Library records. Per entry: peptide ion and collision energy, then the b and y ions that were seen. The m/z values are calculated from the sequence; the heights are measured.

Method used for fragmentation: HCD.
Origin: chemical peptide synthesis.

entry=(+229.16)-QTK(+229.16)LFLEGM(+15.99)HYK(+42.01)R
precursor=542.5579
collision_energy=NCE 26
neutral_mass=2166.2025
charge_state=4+
mass	rel. int.	label
120.081	0.060	imm F
175.119	0.110	y1
323.177	0.570	y4^2
345.224	0.190	y2
358.229	0.040	b1
396.695	0.070	y5^2
408.771	0.130	b3^2
425.205	0.820	y6^2
459.276	0.080	b2
465.313	0.400	b4^2
489.727	0.030	y7^2
508.288	0.640	y3
538.847	0.660	b5^2
553.981	0.320	b10^3
595.389	0.450	b6^2
608.336	0.070	b11^3
619.803	0.030	y9^2
645.347	0.390	y4
659.910	1.000	b7^2
665.038	0.120	b12^3
688.421	0.500	b8^2
761.939	0.250	b9^2
849.404	0.060	y6

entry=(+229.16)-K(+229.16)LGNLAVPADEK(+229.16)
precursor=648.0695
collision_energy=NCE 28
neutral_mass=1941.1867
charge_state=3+
mass	rel. int.	label
376.276	0.030	y1
379.270	0.010	b3^2
394.721	0.300	y5^2
436.292	0.030	b4^2
444.255	0.030	y6^2
492.834	0.100	b5^2
505.318	0.070	y2
528.352	0.500	b6^2
577.887	1.000	b7^2
620.345	0.050	y3
661.932	0.020	b9^2
691.382	0.030	y4
719.445	0.040	b10^2
788.435	0.380	y5
887.504	0.030	y6
958.541	0.010	y7
1055.698	0.020	b6
1154.766	0.040	b7

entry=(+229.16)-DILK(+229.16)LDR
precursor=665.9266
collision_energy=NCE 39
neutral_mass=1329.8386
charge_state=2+
mass	rel. int.	label
175.119	1.000	y1
290.146	0.050	y2
345.197	0.360	b1
380.748	0.020	y4^2
403.230	0.040	y3
437.290	0.020	y5^2
458.281	0.140	b2
464.815	0.100	b4^2
493.832	0.620	y6^2
521.357	0.070	b5^2
571.365	0.130	b3
578.871	0.880	b6^2
760.488	0.040	y4
873.572	0.080	y5
928.623	0.060	b4
986.656	0.150	y6
1041.707	0.030	b5
1156.734	0.360	b6

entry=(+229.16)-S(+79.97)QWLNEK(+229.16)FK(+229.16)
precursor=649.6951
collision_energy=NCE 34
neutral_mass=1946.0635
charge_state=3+
mass	rel. int.	label
376.276	0.750	y1
397.169	0.630	b1
440.805	0.870	y3^2
505.326	0.430	y4^2
523.344	0.560	y2
525.227	0.080	b2
562.347	0.870	y5^2
618.889	1.000	y6^2
711.306	0.190	b3
711.929	0.720	y7^2
775.958	0.660	y8^2
786.405	0.060	b8^2
824.391	0.080	b4
880.602	0.110	y3
1009.645	0.060	y4
1067.476	0.070	b6
1123.688	0.160	y5

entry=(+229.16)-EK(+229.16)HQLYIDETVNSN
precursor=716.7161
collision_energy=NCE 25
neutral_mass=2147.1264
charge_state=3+
mass	rel. int.	label
133.061	0.180	y1
220.093	0.430	y2
334.136	0.410	y3
427.268	0.050	b3^2
491.298	0.080	b4^2
547.840	0.100	b5^2
629.371	0.160	b6^2
685.913	0.300	b7^2
743.427	0.370	b8^2
807.948	0.410	b9^2
858.472	1.000	b10^2
908.006	0.920	b11^2
965.028	0.780	b12^2
1008.544	0.160	b13^2

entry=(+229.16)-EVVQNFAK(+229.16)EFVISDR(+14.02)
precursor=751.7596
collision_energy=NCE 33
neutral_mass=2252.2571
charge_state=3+
mass	rel. int.	label
189.135	0.070	y1
359.213	0.020	b1
458.281	0.010	b2
557.350	0.010	b3
687.911	0.020	b8^2
752.432	1.000	b9^2
825.966	0.010	b10^2
875.501	0.020	b11^2
1033.072	0.040	b14^2

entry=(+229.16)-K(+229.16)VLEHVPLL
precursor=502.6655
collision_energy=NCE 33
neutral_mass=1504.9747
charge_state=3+
mass	rel. int.	label
245.186	0.050	y2
342.239	0.210	y3
400.294	0.020	b3^2
464.815	0.230	b4^2
533.345	1.000	b5^2
582.879	0.460	b6^2
928.623	0.030	b4

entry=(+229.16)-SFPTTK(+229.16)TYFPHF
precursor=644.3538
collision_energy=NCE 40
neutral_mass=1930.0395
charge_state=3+
mass	rel. int.	label
166.086	0.110	y1
303.145	0.550	y2
317.202	0.280	b1
400.198	0.250	y3
464.271	0.540	b2
560.842	0.510	b6^2
611.366	1.000	b7^2
662.371	0.100	b4
692.897	0.860	b8^2
763.419	0.050	b5
766.432	0.330	b9^2

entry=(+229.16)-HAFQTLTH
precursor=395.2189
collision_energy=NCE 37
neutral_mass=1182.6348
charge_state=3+
mass	rel. int.	label
156.077	0.850	y1
184.118	0.200	b1^2
219.637	0.050	b2^2
257.124	0.320	y2
293.171	0.040	b3^2
357.200	0.050	b4^2
367.229	1.000	b1
370.208	0.050	y3
438.266	0.700	b2
471.256	0.040	y4
585.335	0.170	b3
713.393	0.030	b4
814.441	0.010	b5